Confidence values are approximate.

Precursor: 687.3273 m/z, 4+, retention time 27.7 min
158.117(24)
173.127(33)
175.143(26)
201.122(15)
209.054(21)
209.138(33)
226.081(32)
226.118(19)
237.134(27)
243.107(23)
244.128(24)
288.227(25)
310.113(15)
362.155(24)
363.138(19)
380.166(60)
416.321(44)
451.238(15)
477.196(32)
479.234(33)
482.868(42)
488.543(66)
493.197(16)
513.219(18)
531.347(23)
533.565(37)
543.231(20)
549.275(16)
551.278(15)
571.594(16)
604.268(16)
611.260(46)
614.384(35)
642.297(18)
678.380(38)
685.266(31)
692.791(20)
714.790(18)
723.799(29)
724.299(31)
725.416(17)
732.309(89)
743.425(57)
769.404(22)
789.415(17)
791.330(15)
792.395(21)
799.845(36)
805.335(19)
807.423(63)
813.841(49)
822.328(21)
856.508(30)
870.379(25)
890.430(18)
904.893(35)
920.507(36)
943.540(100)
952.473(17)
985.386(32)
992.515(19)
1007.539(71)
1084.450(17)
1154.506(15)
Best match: no reliable match
Neutral mass: 2745.280 Da

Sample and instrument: The analysed material came from Flavobacterium johnsoniae UW101. The sample: strain: UW101; material: soluble fraction; extract: SDS-PAGE gel bands, trypsin digest. Proteolytic enzyme: trypsin. Acquisition instrument: Orbitrap Fusion Lumos.